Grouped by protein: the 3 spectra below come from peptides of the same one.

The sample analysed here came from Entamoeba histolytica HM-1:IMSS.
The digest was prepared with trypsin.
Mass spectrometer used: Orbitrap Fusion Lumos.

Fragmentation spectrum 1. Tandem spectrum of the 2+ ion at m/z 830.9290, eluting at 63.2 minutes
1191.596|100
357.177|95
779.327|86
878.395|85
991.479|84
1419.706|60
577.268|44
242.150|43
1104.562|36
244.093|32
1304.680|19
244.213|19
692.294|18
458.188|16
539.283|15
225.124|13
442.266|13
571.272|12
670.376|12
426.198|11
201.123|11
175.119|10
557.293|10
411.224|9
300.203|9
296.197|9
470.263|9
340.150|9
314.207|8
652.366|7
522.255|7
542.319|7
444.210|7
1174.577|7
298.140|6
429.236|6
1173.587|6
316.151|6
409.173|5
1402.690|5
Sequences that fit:
1. IQDISLLVSDSNSNR (99%)
Identified fragments:
m/z 175.119: y1
m/z 577.268: y5
m/z 692.294: y6
m/z 779.327: y7
m/z 878.395: y8
m/z 991.479: y9
m/z 1104.562: y10
m/z 1191.596: y11
m/z 1304.680: y12
m/z 1419.706: y13
m/z 242.150: b2
m/z 357.177: b3
m/z 470.263: b4
m/z 557.293: b5
m/z 670.376: b6
m/z 1173.587: y11-H2O
m/z 1174.577: y11-NH3
m/z 1402.690: y13-NH3
m/z 225.124: b2-NH3
m/z 340.150: b3-NH3
m/z 539.283: b5-H2O
m/z 652.366: b6-H2O
m/z 442.266: a4
m/z 201.123: int IS
m/z 244.093: int QD
m/z 296.197: int ISL-H2O
m/z 298.140: int DIS-H2O
m/z 314.207: int ISL
m/z 316.151: int DIS
m/z 429.236: int DISL
m/z 444.210: int QDIS

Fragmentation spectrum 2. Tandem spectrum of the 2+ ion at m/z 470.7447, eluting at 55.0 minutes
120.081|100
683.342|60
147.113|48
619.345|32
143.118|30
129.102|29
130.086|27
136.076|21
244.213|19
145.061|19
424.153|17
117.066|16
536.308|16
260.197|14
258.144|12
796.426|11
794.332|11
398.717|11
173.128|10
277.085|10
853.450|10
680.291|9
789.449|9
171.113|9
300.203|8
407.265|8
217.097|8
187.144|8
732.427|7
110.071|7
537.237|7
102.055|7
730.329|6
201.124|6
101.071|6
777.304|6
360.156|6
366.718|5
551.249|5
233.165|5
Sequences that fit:
1. SGIM(+15.99)EFIK (99%)
Identified fragments:
m/z 147.113: y1
m/z 260.197: y2
m/z 407.265: y3
m/z 536.308: y4
m/z 683.342: y5
m/z 796.426: y6
m/z 398.717: y6 2+
m/z 853.450: y7
m/z 145.061: b2
m/z 258.144: b3
m/z 129.102: y1-H2O
m/z 130.086: y1-NH3
m/z 619.345: y5-CH4SO
m/z 732.427: y6-CH4SO
m/z 366.718: y6-CH4SO 2+
m/z 789.449: y7-CH4SO
m/z 117.066: a2
m/z 143.118: int GI-CO
m/z 171.113: int GI
m/z 277.085: int M(+15.99)E
m/z 424.153: int M(+15.99)EF
m/z 537.237: int IM(+15.99)EF
m/z 102.055: imm. E
m/z 120.081: imm. F

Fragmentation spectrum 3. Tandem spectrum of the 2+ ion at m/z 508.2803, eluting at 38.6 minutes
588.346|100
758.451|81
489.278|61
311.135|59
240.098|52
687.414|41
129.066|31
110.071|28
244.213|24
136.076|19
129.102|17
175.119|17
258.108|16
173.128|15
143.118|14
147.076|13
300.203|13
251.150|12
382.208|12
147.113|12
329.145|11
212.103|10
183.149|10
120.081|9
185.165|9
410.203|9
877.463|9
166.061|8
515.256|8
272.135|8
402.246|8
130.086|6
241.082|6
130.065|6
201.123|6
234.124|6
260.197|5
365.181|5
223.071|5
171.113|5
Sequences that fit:
1. EQAVVSLNR (99%)
Identified fragments:
m/z 175.119: y1
m/z 402.246: y3
m/z 489.278: y4
m/z 588.346: y5
m/z 687.414: y6
m/z 758.451: y7
m/z 258.108: b2
m/z 329.145: b3
m/z 272.135: y2-NH3
m/z 240.098: b2-H2O
m/z 241.082: b2-NH3
m/z 311.135: b3-H2O
m/z 410.203: b4-H2O
m/z 143.118: int AV-CO
m/z 171.113: int AV
m/z 173.128: int SL-CO
m/z 201.123: int SL

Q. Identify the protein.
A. Uncharacterized protein (EHI_155250, C4LW78).

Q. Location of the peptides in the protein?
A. IQDISLLVSDSNSNR (9-23), EQAVVSLNR (53-61), SGIMEFIK (187-194).

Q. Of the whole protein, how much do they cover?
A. Of 351 residues, they cover 32 (9%).